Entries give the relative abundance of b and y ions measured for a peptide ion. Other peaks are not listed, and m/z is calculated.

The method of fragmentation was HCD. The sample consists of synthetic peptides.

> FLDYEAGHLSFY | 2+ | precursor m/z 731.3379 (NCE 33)
[182.081, 41] <y(1)>,[261.160, 81] <b(2)>,[329.150, 35] <y(2)>,[376.187, 100] <b(3)>,[416.182, 2] <y(3)>,[523.751, 1] <b(9)^2>,
[529.266, 3] <y(4)>,[539.250, 3] <b(4)>,[666.325, 18] <y(5)>,[668.293, 2] <b(5)>,[723.346, 20] <y(6)>,[739.330, 1] <b(6)>,
[794.383, 27] <y(7)>,[796.351, 3] <b(7)>,[923.426, 18] <y(8)>,[933.410, 12] <b(8)>,[1046.494, 6] <b(9)>,[1086.489, 19] <y(9)>,
[1133.526, 12] <b(10)>,[1201.516, 40] <y(10)>,[1280.595, 2] <b(11)>,[1314.600, 5] <y(11)>

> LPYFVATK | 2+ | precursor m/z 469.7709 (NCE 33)
[147.113, 21] <y(1)>,[211.144, 14] <b(2)>,[248.160, 23] <y(2)>,[283.171, 2] <y(5)^2>,[319.198, 34] <y(3)>,[374.207, 3] <b(3)>,
[413.229, 100] <y(7)^2>,[418.266, 26] <y(4)>,[521.276, 2] <b(4)>,[565.334, 73] <y(5)>,[728.398, 89] <y(6)>,[825.451, 44] <y(7)>

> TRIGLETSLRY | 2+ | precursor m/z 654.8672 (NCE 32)
[182.081, 93] <y(1)>,[258.156, 26] <b(2)>,[338.182, 16] <y(2)>,[441.240, 12] <y(7)^2>,[451.266, 28] <y(3)>,[538.298, 15] <y(4)>,
[541.346, 14] <b(5)>,[564.330, 72] <b(10)^2>,[604.343, 16] <y(10)^2>,[639.346, 41] <y(5)>,[670.388, 42] <b(6)>,[768.389, 32] <y(6)>,
[771.436, 16] <b(7)>,[858.468, 40] <b(8)>,[881.473, 21] <y(7)>,[938.494, 79] <y(8)>,[971.552, 21] <b(9)>,[1051.578, 100] <y(9)>

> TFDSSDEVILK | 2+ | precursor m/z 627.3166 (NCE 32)
[147.113, 16] <y(1)>,[249.123, 33] <b(2)>,[260.197, 22] <y(2)>,[364.150, 15] <b(3)>,[373.281, 27] <y(3)>,[451.182, 2] <b(4)>,
[472.349, 12] <y(4)>,[601.392, 13] <y(5)>,[716.419, 10] <y(6)>,[782.284, 1] <b(7)>,[803.451, 18] <y(7)>,[890.483, 43] <y(8)>,
[1005.510, 100] <y(9)>,[1152.578, 5] <y(10)>

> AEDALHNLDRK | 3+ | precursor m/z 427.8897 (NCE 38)
[147.113, 3] <y(1)>,[201.087, 25] <b(2)>,[303.214, 34] <y(2)>,[316.114, 18] <b(3)>,[391.717, 63] <y(6)^2>,[418.241, 13] <y(3)>,
[448.259, 8] <y(7)^2>,[483.778, 10] <y(8)^2>,[531.325, 27] <y(4)>,[541.291, 16] <y(9)^2>,[605.812, 6] <y(10)^2>,[645.368, 100] <y(5)>,
[782.427, 67] <y(6)>,[895.511, 10] <y(7)>,[966.548, 4] <y(8)>